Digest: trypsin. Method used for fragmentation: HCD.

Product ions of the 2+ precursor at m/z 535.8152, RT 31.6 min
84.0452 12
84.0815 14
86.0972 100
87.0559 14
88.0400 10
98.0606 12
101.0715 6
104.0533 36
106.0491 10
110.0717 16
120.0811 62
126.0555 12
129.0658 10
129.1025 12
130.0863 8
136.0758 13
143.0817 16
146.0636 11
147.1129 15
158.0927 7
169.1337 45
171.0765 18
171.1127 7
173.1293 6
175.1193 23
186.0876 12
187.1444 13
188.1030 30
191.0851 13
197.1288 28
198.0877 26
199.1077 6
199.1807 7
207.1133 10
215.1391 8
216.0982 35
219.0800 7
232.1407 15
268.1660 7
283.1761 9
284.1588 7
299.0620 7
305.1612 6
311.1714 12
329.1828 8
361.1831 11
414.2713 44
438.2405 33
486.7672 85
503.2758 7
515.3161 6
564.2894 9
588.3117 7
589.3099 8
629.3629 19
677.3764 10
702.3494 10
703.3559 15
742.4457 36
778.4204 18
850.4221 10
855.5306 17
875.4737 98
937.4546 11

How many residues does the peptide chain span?
Peptide length = 10 residues.

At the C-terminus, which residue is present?
Lysine (K).

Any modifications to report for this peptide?
The answer is no.

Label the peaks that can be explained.
147.1129 y1, 414.2713 y4, 515.3161 y5, 629.3629 y6, 742.4457 y7, 855.5306 y8, 216.0982 b2, 329.1828 b3, 129.1025 y1-H2O, 130.0863 y1-NH3, 198.0877 b2-H2O, 311.1714 b3-H2O, 87.0559 a1, 188.1030 a2, 268.1660 internal PGI, 84.0815 immonium K-NH3, 86.0972 immonium L/I

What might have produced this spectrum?
NTILNTPGIK
ID confidence: high, 99%

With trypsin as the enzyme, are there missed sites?
It has none.